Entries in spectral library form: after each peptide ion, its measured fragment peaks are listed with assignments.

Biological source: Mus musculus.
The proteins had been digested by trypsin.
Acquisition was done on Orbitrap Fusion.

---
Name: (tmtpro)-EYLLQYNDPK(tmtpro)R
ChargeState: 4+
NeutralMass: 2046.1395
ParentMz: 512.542
mz: [116.299, 118.774, 136.076, 140.875, 141.266, 142.619, 144.681, 159.535, 169.900, 171.098, 175.119, 180.477, 181.536, 188.601, 195.563, 216.911, 230.171, 242.151, 247.109, 257.033, 262.944, 305.216, 352.742, 393.995, 406.263, 434.259, 466.362, 470.265, 474.713, 543.340, 545.340, 547.351, 548.809, 549.353, 569.328, 572.332, 572.649, 597.323, 604.326, 612.838, 669.381, 682.410, 683.845, 687.449, 704.475, 710.407, 739.558, 1065.537, 1067.545, 1068.549, 1162.405, 1179.618, 1364.640, 1364.768, 1852.580]
ab: [3, 3, 26, 2, 3, 3, 3, 4, 3, 3, 12, 4, 10, 3, 3, 4, 4, 10, 7, 4, 4, 7, 48, 4, 12, 92, 4, 4, 4, 5, 12, 9, 25, 8, 22, 4, 5, 100, 9, 23, 13, 7, 4, 5, 4, 34, 4, 8, 5, 5, 5, 5, 4, 4, 5]
ion: [null, null, "imm Y", null, null, null, null, null, null, null, "y1", null, null, null, null, null, null, "internal-LQ", null, null, null, "intact tag", "y3++", null, "a1", "b1", null, null, null, null, null, null, "y6++", null, "a2", null, null, "b2", "y7-NH3++", "y7++", "y8++", "a3", null, "y3-NH3", "y3", "b3", null, null, null, null, null, null, null, null, null]
ID confidence: 99%

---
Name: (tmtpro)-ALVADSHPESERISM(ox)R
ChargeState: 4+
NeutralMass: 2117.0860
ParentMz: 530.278
mz: [110.072, 125.304, 159.905, 175.108, 175.120, 181.536, 188.151, 197.104, 199.109, 208.072, 219.563, 225.099, 225.854, 232.178, 235.786, 236.187, 303.966, 305.216, 319.631, 348.258, 376.253, 415.484, 415.729, 418.238, 451.322, 458.275, 461.344, 489.337, 491.336, 497.832, 498.334, 498.358, 512.782, 520.263, 560.777, 588.405, 597.308, 625.335, 640.823, 659.444, 672.821, 699.092, 710.270, 733.855, 734.357, 774.471, 775.376, 813.423, 834.521, 835.522, 838.532, 839.277, 839.931, 840.545, 843.493, 861.504, 899.522, 900.518, 905.535, 977.378, 1039.522, 1100.303, 1210.861, 1557.358]
ab: [56, 5, 6, 6, 12, 20, 5, 8, 6, 8, 5, 18, 6, 10, 6, 6, 7, 8, 6, 10, 70, 6, 7, 12, 9, 10, 8, 83, 13, 9, 100, 10, 7, 11, 32, 33, 8, 14, 43, 13, 10, 7, 7, 18, 19, 24, 7, 10, 16, 20, 14, 8, 11, 7, 13, 16, 9, 12, 10, 9, 12, 8, 8, 7]
ion: ["imm H", null, null, null, "y1", null, null, null, null, null, null, null, null, null, null, null, null, "intact tag", null, "a1", "b1", null, null, null, null, "y4-CH4SO", "a2", "b2", null, null, null, null, null, null, "y9++", "b3", null, null, "y11-CH4SO++", "b4", "y11++", null, null, null, null, "b5", null, null, null, null, null, null, null, null, "b6-H2O", "b6", null, null, null, null, null, null, null, null]
ID confidence: 99%

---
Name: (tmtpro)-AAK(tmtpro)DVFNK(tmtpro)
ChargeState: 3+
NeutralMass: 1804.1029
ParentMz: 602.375
mz: [140.912, 142.642, 147.392, 150.190, 156.679, 159.837, 171.688, 198.745, 230.171, 232.177, 252.396, 260.987, 305.215, 334.616, 348.257, 376.252, 388.289, 419.294, 447.290, 451.322, 497.814, 547.350, 565.365, 608.602, 619.375, 620.881, 677.906, 678.398, 712.434, 715.438, 788.482, 811.504, 813.483, 822.491, 823.999, 825.500, 833.485, 835.484, 839.501, 840.501, 888.536, 926.531, 935.558, 938.566, 994.619, 1082.639, 1193.674, 1194.660, 1200.681, 1275.753, 1345.791, 1419.819, 1420.833, 1465.818, 1476.862, 1478.853, 1482.841, 1484.842, 1486.844, 1488.863, 1490.864, 1492.867, 1494.872, 1496.875]
ab: [11, 9, 9, 10, 9, 9, 11, 10, 84, 42, 10, 12, 76, 13, 35, 42, 47, 13, 27, 60, 100, 19, 50, 11, 16, 19, 14, 16, 55, 25, 21, 52, 15, 37, 49, 52, 16, 17, 16, 25, 13, 29, 15, 22, 29, 18, 14, 16, 20, 19, 19, 14, 20, 18, 15, 26, 75, 64, 63, 46, 55, 29, 75, 70]
ion: [null, null, null, null, null, null, null, null, null, null, null, null, "intact tag", null, "a1", "b1", null, "a2", "b2", "y1", "b4++", "b5++", "y2", null, "internal-AK(tmtpro)D", "b6++", "b7++", null, "y3", "y7++", null, "y4", null, null, null, null, null, null, null, null, null, "y5", null, null, "b4", null, null, null, null, null, null, null, null, null, null, null, null, null, null, null, null, null, null, null]
ID confidence: 99%